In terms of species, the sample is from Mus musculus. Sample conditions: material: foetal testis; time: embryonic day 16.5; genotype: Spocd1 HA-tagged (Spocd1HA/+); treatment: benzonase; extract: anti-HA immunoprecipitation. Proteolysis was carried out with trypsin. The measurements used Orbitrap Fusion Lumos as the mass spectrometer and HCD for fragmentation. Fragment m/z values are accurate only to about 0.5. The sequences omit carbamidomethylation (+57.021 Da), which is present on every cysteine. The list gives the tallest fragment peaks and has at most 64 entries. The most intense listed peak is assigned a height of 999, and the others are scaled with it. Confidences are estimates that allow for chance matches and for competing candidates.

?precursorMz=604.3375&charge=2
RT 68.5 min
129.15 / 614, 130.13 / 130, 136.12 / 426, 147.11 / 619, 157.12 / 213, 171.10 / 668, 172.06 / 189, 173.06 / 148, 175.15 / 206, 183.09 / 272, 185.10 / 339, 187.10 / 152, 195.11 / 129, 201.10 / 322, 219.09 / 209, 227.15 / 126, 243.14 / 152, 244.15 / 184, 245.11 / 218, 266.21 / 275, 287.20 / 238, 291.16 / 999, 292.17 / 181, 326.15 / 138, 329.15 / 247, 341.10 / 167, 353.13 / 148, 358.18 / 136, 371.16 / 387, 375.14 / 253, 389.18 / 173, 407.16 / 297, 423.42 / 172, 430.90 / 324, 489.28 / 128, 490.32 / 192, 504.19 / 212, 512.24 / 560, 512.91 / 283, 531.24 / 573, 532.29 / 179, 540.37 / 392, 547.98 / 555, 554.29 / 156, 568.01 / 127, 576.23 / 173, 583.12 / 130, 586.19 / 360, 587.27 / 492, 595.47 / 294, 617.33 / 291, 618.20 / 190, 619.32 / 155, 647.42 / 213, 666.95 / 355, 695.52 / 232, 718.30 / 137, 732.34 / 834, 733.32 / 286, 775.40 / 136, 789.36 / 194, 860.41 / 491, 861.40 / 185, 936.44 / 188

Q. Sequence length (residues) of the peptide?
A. Residue count: 10.

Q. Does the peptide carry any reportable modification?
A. None.

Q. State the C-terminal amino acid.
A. Arginine, R.

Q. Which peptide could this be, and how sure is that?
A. LAYKDLEISR
Match confidence: near certain

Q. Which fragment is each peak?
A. {"y1": 175.15, "y3": 375.14, "y4": 504.19, "y5": 617.33, "y6": 732.34, "y7": 860.41, "y7^2": 430.90, "y8^2": 512.24, "y9^2": 547.98, "b2": 185.10, "y2-H2O": 244.15, "y2-NH3": 245.11, "a2 or y1-H2O": 157.12, "precursor-H2O^2": 595.47, "imm. Y": 136.12, "y6+i": 733.32, "y7+i": 861.40}

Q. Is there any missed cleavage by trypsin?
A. Cleavage did not occur after K4; the total is 1.